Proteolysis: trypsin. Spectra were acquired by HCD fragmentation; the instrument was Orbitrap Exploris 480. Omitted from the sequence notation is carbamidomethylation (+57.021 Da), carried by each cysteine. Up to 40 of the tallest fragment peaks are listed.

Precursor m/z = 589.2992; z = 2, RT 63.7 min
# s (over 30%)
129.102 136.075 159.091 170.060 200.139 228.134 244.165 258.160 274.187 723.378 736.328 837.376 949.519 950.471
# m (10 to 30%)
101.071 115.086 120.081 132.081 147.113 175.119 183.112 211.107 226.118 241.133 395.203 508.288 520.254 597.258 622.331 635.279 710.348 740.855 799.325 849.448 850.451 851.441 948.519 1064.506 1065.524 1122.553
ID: LNLTTDMDVR (99%)
PTMs: none | Precursor error: +2.5 ppm | Bonds covered: 8 of 9 | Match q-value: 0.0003 | Precursor neutral mass: 1176.584 Da | Order not fixed by the main ion series: M7-D8
Fragment assignments:
175.119 → y1
200.139 → a2
211.107 → b2-NH3
228.134 → b2
274.187 → y2
520.254 → y4
635.279 → y5
736.328 → y6
837.376 → y7
1064.506 → y9